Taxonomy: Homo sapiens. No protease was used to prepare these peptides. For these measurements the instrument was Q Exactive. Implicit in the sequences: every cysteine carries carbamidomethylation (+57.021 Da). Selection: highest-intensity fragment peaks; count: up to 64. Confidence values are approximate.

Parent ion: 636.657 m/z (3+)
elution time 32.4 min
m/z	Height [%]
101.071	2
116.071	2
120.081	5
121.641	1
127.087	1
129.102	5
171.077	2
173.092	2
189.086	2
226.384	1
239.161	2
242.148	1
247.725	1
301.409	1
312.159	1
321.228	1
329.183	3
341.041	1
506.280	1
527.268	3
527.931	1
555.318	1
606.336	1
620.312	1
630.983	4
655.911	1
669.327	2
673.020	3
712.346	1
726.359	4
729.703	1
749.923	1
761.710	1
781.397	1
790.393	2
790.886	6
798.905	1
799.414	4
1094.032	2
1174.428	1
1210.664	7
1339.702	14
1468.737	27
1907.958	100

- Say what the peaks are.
  immonium Q (101.071); y1+ (116.071); a2+ (171.077); y2+ (173.092); b3+ (312.159); int(SLQ) (329.183); y11++ (555.318); b11++ (620.312); p-NH3+++ (630.983); y7+ (669.327); y8+ (726.359); b15-H2O++ (781.397); b15++ (790.393); y15++ (798.905); y12+ (1210.664); y13+ (1339.702); y14+ (1468.737); p+ (1907.958)

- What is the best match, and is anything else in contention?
  [Gln->pyro-Glu]-QSLQEETVRKGPAGDRGP (confidence 0.99)

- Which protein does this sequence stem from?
  Collagen alpha-2(I) chain (COL1A2, P08123), residues 23 to 40.

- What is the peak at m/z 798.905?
  m/z 798.905: y15++, the last 15 residues (QEETVRKGPAGDRGP), charge 2+.

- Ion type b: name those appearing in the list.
  b3, b11 and b15.

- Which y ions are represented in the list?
  y1, y2, y7, y8, y11, y12, y13, y14 and y15.